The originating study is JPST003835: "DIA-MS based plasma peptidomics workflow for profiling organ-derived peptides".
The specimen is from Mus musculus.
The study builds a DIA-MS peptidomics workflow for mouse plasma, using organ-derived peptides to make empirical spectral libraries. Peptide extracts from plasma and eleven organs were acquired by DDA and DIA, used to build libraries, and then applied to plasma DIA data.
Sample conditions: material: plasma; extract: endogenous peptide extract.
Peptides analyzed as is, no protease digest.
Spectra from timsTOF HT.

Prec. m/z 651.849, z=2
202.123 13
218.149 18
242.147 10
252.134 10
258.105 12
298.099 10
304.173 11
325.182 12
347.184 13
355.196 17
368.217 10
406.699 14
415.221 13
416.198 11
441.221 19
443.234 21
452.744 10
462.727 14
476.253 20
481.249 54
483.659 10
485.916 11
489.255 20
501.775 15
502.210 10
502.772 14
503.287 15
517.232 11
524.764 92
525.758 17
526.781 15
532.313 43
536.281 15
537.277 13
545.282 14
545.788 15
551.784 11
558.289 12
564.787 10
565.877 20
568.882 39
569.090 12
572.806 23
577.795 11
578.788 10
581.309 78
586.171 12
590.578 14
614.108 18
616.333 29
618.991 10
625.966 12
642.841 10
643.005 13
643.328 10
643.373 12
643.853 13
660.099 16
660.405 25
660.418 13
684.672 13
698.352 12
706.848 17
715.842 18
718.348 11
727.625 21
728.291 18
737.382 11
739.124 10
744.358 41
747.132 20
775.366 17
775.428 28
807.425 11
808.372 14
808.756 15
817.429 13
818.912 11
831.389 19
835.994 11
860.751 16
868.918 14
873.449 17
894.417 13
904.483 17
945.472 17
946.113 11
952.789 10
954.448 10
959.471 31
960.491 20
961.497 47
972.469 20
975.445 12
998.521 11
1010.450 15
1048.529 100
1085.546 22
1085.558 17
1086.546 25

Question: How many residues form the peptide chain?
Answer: Residue count: 12.

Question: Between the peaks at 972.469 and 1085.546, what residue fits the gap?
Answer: The observed gap, 113.077, agrees with the residue mass of leucine or isoleucine (L/I), 113.084.

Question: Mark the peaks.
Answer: y2 +KA at 218.149; y5 +SNI at 532.313; y6 +K at 660.405; y7 +D at 775.428; y8 +E at 904.483; y8 2+ at 452.744; y9 +G at 961.497; y9 2+ at 481.249; y10 +S at 1048.529; y10 2+ at 524.764; y11 2+ +L at 581.309; b9 at 972.469; b10 +I at 1085.546; y6-NH3 at 643.373; y11-NH3 2+ at 572.806; b9-H2O at 954.448; precursor-H2O 2+ at 642.841; precursor-NH3 2+ at 643.328; b10 iso1 at 1086.546

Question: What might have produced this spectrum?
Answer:
1) (ac)-VLSGEDKSNIKA - confident, 99%